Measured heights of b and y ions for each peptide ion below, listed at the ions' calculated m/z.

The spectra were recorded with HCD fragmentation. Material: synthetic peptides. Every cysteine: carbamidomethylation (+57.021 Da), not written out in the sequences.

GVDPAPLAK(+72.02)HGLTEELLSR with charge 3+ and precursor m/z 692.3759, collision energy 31
157.097 614 b2
175.119 190 y1
262.151 137 y2
272.124 198 b3
369.177 75 b4
375.235 34 y3
424.230 32 y7²⁺
440.214 57 b5
488.319 63 y4
558.296 9 b11²⁺
577.812 89 y10²⁺
617.362 76 y5
665.362 11 b13²⁺
677.870 41 y11²⁺
713.388 171 y12²⁺
721.388 1 b8
746.404 51 y6
769.930 87 y13²⁺
818.457 999 y14²⁺
847.452 139 y7
853.975 223 y15²⁺
902.502 558 y16²⁺
951.004 11 b18²⁺
960.015 216 y17²⁺
1017.557 266 y9
1115.584 13 b11
1154.616 180 y10
1354.733 57 y11
1425.770 21 y12
1538.854 8 y13
1635.906 18 y14

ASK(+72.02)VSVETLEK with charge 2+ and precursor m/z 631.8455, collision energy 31
147.113 428 y1
159.076 240 b2
276.155 181 y2
359.193 471 b3
389.239 265 y3
490.287 149 y4
552.811 80 y9²⁺
596.327 44 y10²⁺
619.330 187 y5
718.398 126 y6
805.430 999 y7
904.499 495 y8
1104.615 73 y9
1191.647 10 y10

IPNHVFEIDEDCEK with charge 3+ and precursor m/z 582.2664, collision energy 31
147.113 999 y1
211.144 47 b2
231.627 39 b4²⁺
276.110 42 y4²⁺
276.155 185 y2
281.161 27 b5²⁺
325.187 27 b3
354.695 80 b6²⁺
436.186 537 y3
454.687 91 y7²⁺
462.246 314 b4
551.213 241 y4
561.314 476 b5
680.256 500 y5
710.806 519 y11²⁺
735.322 63 b12²⁺
795.283 693 y6
816.354 535 y13²⁺
837.425 570 b7
908.367 320 y7
1037.409 95 y8
1065.536 12 b9
1184.478 267 y9
1283.546 73 y10

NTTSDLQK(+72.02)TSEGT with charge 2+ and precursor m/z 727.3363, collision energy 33
120.066 292 y1
177.087 376 y2
216.098 999 b2
306.130 108 y3
317.146 87 b3
393.162 120 y4
480.735 33 b8²⁺
494.209 84 y5
519.205 257 b5
632.289 196 b6
694.325 121 y6
760.347 214 b7
822.384 27 y7
960.463 182 b8
1061.511 83 b9

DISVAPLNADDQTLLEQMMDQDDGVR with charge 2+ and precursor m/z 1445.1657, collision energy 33
175.119 592 y1
331.209 830 y3
689.321 542 y6
935.389 529 y8
1066.429 715 y9
1323.530 649 y11
1436.614 999 y12